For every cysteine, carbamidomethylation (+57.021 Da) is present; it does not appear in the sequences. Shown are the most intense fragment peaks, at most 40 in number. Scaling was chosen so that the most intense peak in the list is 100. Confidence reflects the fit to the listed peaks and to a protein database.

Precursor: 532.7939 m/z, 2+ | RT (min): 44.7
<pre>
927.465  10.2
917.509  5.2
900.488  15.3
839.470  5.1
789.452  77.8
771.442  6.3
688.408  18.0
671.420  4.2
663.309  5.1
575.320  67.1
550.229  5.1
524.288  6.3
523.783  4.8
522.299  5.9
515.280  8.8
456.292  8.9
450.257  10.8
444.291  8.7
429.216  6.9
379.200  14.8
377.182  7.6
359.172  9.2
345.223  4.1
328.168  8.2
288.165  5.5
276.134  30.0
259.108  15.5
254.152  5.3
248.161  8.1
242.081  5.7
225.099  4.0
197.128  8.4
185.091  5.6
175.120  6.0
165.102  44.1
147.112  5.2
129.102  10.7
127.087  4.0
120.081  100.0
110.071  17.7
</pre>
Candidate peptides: {"FQTLPVMTK": 0.99}
Modifications: none
Precursor error: -0.3 ppm
Cleavages seen: 7 of 8
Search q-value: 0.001
Species: Homo sapiens
Observed mass: 1063.573 Da
Termini: one end was not made by the enzyme
Order taken from the database: P5-V6
Fragment ions:
120.08  imm F
129.10  y1-H2O
147.11  y1
197.13  internal PV
248.16  y2
259.11  b2-NH3
276.13  b2
288.17  y5^2
328.17  internal PVM
359.17  b3-H2O
377.18  b3
379.20  y3
429.22  internal PVMT
450.26  y8-H2O^2
523.78  precursor-H2O^2
575.32  y5
688.41  y6
771.44  y7-H2O
789.45  y7
900.49  y8-NH3
917.51  y8

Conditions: Organism of origin: Homo sapiens. Sample conditions: material: colon biopsy tissue; clinical group: severe ulcerative colitis; treatment: none (no infliximab history). The digest was prepared with trypsin. Tandem mass spectra were obtained on Orbitrap Exploris 480 by means of HCD fragmentation.